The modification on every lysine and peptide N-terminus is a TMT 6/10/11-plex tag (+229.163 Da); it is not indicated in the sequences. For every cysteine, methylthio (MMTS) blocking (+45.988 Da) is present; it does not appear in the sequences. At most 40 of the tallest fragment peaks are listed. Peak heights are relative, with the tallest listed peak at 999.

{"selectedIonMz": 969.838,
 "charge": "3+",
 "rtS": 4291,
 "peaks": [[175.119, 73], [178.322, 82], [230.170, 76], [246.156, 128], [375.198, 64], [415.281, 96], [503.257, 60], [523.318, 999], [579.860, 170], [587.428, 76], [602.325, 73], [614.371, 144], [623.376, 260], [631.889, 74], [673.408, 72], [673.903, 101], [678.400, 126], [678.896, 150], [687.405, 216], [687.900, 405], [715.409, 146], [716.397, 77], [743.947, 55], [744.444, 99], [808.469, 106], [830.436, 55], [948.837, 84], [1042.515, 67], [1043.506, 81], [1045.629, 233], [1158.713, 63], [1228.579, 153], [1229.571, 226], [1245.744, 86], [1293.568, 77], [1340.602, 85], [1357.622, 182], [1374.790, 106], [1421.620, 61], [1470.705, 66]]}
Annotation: y1 at 175.12, whole tag at 230.17, y2 at 246.16, y3 at 375.20, b3^2 at 415.28, y4 at 503.26, b5^2 at 523.32, b6^2 at 579.86, b1 at 587.43, y5 at 602.33, b7-18^2 at 614.37, b7^2 at 623.38, b8-18^2 at 678.40, b8-17^2 at 678.90, b8^2 at 687.41, y6 at 715.41, b9^2 at 743.95, b9^2 M+1 at 744.44, b10^2 at 808.47, y7 at 830.44, y9-64 at 1042.52, b5 at 1045.63, b6 at 1158.71, y11-64 at 1228.58, b7 at 1245.74, y12-64 at 1357.62, y12 at 1421.62, y13-64 at 1470.71
Putative peptide: KLETDISQIQ[Deamidated]GEM[Oxidation]EDIVQEAR, moderate; or KLETDISQ[Deamidated]IQGEM[Oxidation]EDIVQEAR, very weak
These differ only in where the modification sits.

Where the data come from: The sample derives from Mus musculus. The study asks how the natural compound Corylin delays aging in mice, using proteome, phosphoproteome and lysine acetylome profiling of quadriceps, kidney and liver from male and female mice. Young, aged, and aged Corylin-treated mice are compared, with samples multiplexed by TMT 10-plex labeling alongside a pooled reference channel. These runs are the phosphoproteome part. Tissue proteins extracted, trypsin digested, TMT 10-plex labeled and pooled; acetyl-lysine immunoaffinity enrichment, then TiO2 phosphopeptide enrichment of flow-through; 2D nanoLC-MS/MS on Dionex UltiMate 3000 with Orbitrap Fusion Lumos, MS2 quantification. Experimental condition: strain: C57BL/6J; material: quadriceps muscle; extract: TiO2 phosphopeptide enrichment (acetyl-lysine flow-through); sex: female; mixed groups: young, aged, aged + Corylin, pooled reference. enzyme=trypsin. These spectra were measured on Orbitrap Fusion Lumos.